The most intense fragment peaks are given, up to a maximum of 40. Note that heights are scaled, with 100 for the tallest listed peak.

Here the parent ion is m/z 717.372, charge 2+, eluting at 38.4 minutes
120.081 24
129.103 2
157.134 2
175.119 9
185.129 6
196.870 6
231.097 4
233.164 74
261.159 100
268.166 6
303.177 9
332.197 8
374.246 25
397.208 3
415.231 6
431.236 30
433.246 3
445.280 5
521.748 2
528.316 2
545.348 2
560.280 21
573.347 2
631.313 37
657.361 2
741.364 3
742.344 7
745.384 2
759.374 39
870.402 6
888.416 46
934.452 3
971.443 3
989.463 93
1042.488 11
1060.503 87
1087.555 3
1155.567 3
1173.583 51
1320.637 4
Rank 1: IFLATEQAEGAGAR, very high
Chemical formula: C62H100N18O21 | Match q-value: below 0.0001 | Source protein: Pirin (SMACR_08247, A0A8S8ZRB2) | Protein's organism: Sordaria macrospora
Ion assignments: {"y1+": 175.119, "y3+": 303.177, "y5+": 431.236, "y6+": 560.280, "y7+": 631.313, "y8+": 759.374, "y9+": 888.416, "y10+": 989.463, "y11+": 1060.503, "y12+": 1173.583, "b2+": 261.159, "b3+": 374.246, "b4+": 445.280, "y8-H2O+": 741.364, "y8-NH3+": 742.344, "y9-H2O+": 870.402, "y10-H2O+": 971.443, "y11-H2O+": 1042.488, "y11-H2O++": 521.748, "y12-H2O+": 1155.567, "b5-H2O+": 528.316, "b6-H2O+": 657.361, "a2+": 233.164, "internal LA-CO": 157.134, "internal LA": 185.129, "internal TE": 231.097, "internal FLA": 332.197, "internal FLAT": 433.246, "imm F": 120.081}

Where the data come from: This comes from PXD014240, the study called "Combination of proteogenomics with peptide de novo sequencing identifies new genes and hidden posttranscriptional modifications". Origin (species): Sordaria macrospora. The sample: strain: R19027 (wild type); genotype: wild type; genome: PRJNA391581; material: mycelium; time: 7 days; medium: BMM liquid medium; method: trypsin digestion, pH 8. enzyme=trypsin.